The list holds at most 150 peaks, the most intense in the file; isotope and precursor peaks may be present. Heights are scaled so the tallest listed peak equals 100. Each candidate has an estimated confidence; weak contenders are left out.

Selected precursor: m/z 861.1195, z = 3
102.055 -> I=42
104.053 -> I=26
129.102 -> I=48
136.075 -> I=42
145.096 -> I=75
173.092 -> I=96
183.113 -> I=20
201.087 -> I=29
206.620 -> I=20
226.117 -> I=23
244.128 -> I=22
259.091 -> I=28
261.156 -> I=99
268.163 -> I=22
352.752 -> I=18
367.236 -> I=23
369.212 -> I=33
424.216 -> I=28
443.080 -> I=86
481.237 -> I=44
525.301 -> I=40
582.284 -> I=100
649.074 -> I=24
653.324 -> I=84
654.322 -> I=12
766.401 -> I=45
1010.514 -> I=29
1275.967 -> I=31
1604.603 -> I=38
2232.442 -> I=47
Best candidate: TALTVGIGTITDAEEVMILATGYNK
Reliability: probable, 90%
Mods: none | Matched intensity: 74% | Cleavages seen: 8 of 24 | From protein: Glucosamine-6-phosphate deaminase (nagB, A0AA87TEQ3) | Measured neutral mass: 2580.337 Da
Ions assigned: y5 at 582.284, y2 at 261.156, b2 at 173.092, y6 at 653.324, a2 at 145.096, y1-H2O at 129.102, y7 at 766.401, y4 at 481.237, immonium E at 102.055, immonium Y at 136.075, b6-H2O at 525.301, b4-H2O at 369.212, y9 at 1010.514, internal AE at 201.087, internal EE at 259.091, y3 at 424.216, immonium M at 104.053, b3-H2O at 268.163, y2-NH3 at 244.128, y6 13C at 654.322

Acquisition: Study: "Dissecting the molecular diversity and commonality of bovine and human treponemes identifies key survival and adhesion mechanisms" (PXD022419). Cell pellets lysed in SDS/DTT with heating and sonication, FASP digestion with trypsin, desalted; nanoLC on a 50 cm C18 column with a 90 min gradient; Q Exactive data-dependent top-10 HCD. Sample conditions: material: cell pellet. Protease used: trypsin. Spectrometer: Q Exactive.